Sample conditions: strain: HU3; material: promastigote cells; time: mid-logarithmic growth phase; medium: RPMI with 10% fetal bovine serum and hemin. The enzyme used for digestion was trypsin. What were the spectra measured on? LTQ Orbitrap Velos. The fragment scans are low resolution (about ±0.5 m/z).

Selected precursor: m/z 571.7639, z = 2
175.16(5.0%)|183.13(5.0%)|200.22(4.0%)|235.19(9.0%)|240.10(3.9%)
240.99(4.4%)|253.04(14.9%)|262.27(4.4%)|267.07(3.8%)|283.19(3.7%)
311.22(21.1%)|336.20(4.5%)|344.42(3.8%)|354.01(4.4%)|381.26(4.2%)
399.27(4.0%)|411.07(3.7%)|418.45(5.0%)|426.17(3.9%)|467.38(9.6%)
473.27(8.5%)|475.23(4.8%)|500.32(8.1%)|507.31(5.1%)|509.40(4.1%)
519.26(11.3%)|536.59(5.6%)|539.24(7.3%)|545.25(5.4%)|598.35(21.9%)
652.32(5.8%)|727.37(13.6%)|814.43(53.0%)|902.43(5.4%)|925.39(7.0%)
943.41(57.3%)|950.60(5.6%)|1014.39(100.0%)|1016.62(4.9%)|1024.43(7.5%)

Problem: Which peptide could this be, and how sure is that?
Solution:
* KAESEMYER, probability 0.99

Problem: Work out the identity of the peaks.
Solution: y1+ at 175.16 | b2-NH3+ at 183.13 | b2+ at 200.22 | b3-H2O+ at 311.22 | b4-NH3+ at 399.27 | y3+ at 467.38 | b5+ at 545.25 | y4+ at 598.35 | y5+ at 727.37 | y6+ at 814.43 | y7-H2O+ at 925.39 | y7+ at 943.41 | y8+ at 1014.39

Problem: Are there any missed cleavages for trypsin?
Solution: 1 found, after K1.